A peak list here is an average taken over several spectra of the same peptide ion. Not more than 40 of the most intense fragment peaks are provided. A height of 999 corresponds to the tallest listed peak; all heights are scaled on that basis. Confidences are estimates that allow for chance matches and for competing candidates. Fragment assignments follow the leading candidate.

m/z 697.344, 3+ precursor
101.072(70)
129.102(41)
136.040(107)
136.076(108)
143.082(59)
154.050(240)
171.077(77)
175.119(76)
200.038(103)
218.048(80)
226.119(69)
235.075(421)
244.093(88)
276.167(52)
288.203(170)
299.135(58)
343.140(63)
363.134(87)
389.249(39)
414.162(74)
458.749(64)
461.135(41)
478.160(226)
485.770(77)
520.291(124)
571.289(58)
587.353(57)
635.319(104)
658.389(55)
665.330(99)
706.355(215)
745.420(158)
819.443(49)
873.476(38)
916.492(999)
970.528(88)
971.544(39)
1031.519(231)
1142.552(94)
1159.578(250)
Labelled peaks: 175.119 y1 +R; 288.203 y2 +L; 587.353 y5 +AID; 658.389 y6 +A; 745.420 y7 +S; 873.476 y8 +Q; 970.528 y9 +P; 485.770 y9++; 343.140 b2 +[Acetyl]-NW; 101.072 imm Q; 136.076 imm Y; 971.544 y9 isotope
Sequences that fit:
#1 [Acetyl]-NWIDKEEYPQSAAIDLR (confidence 95%)
Modifications: acetylation on the N-terminus; Theoretical neutral mass: 2089.0116 Da; Explained intensity: 19%; Order not shown by the fragments: N1-W2, I3-Y8, A13-D15

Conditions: The sample analysed here came from Escherichia coli. Fragmentation | HCD.